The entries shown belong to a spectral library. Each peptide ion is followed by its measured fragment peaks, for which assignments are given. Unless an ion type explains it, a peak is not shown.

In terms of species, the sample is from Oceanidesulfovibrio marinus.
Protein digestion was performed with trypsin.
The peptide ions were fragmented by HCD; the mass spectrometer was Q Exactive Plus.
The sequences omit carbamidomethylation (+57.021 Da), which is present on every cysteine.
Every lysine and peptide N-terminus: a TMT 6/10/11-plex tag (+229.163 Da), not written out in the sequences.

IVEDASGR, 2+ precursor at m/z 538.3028
112.087	12 Imm-R-NH3
158.093	25 y1-NH3
175.119	34 y1
215.114	19 y2-NH3
230.170	44 tag ion
232.141	26 y2
302.146	10 y3-NH3
315.259	21 a1
343.254	32 b1
390.210	100 y4
442.323	14 b2
505.237	14 y5
529.297	13 precursor-H2O++
571.366	14 b3
634.281	7 y6
686.394	78 b4
733.350	23 y7
757.432	13 b5
844.463	8 b6
Confidence in the match: very high, 99%

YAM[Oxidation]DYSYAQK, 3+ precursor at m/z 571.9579
136.076	100 Imm-Y
230.170	38 tag ion
376.275	50 y1
464.271	8 b2
487.309	9 y2-NH3
504.333	35 y2
558.345	4 y3-NH3
575.371	32 y3
611.305	8 b3
662.334	12 b4-CH4SO
726.333	26 b4
738.435	10 y4
825.468	7 y5
889.395	5 b5
958.419	9 b6-H2O
976.432	6 b6
Confidence in the match: very high, 99%

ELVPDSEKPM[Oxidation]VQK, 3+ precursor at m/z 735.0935
230.170	14 tag ion
331.217	2 a1
359.212	5 b1
376.275	6 y1
472.296	6 b2
504.334	2 y2
543.371	1 a3
570.876	2 y6-CH4SO++
571.365	14 b3
602.877	3 y6++
710.916	8 y8++
713.759	100 precursor-CH4SO+++
729.091	1 precursor-H2O+++
729.421	3 precursor-NH3+++
784.957	7 y10-CH4SO++
786.419	2 int PDSEK
816.956	6 y10++
847.490	4 y5
999.522	1 b7
Confidence in the match: very high, 99%

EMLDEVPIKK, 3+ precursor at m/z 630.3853
102.055	9 Imm-E
104.053	4 Imm-M
230.170	44 tag ion
245.077	4 int DE
331.217	5 a1
359.212	17 b1
367.270	7 y2++
376.274	35 y1
472.338	100 y4++
490.252	16 b2
521.872	31 y5++
586.393	37 y6++
603.338	9 b3
624.379	4 precursor-H2O+++
643.910	11 y7++
700.448	9 y8++
718.363	41 b4
733.534	6 y2
757.438	10 b9++
765.970	11 y9++
819.413	4 a5
847.406	45 b5
943.669	28 y4
946.473	31 b6
Confidence in the match: very high, 99%

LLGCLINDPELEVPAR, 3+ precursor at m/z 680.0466
102.055	25 Imm-E
133.043	7 Imm-C(cam)
175.119	22 y1
185.092	8 int DP-CO
199.108	20 int PE-CO
213.087	31 int DP
227.102	46 int PE
230.077	11 int ND
230.170	15 tag ion
326.182	13 y3-NH3
340.186	10 int PEL
342.129	12 int DPE
343.161	9 int IND
343.208	62 y3
343.254	16 b1
442.277	44 y4
455.753	36 y8++
456.338	17 b2
469.228	8 int PELE
513.360	15 b3
571.319	43 y5
645.395	13 a4
673.390	86 b4
684.403	46 y6
758.479	17 a5
786.474	97 b5
813.447	20 y7
899.557	20 b6
910.499	100 y8
1013.606	11 b7
1025.526	10 y9
1128.628	31 b8
1139.569	29 y10
Confidence in the match: very high, 99%